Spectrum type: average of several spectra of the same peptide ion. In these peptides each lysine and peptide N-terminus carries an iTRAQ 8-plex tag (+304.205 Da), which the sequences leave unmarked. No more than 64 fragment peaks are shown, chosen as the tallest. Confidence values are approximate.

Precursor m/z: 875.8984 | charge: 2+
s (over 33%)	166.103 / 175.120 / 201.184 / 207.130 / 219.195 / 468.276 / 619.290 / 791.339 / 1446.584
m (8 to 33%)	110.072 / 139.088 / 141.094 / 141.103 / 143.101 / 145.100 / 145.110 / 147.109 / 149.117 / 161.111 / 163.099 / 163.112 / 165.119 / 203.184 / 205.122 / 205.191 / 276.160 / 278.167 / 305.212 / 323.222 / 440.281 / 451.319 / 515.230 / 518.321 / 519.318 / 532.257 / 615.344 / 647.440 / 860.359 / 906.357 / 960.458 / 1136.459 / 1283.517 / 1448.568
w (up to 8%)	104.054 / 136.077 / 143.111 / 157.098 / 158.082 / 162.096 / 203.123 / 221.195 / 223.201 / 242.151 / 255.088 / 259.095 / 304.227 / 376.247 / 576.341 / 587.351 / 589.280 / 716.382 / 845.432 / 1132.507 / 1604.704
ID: YFTEN[Deamidated]GDSPMER
Probability correct: 99%
Matched intensity: 41%
Protein's organism: Escherichia coli
Peak labels: M immonium 104.05, Y immonium 136.08, y1+ 175.12, whole tag 305.21, a1+ 440.28, b1+ 468.28, y4-NH3+ 515.23, y4+ 532.26, a2+ 587.35, b2+ 615.34, y5+ 619.29, b3+ 716.38, y7+ 791.34, b4+ 845.43, y8+ 906.36, b5+ 960.46, b7+ 1132.51, y10+ 1136.46, y11+ 1283.52

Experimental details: The sample is from Escherichia coli. Fragmented by HCD.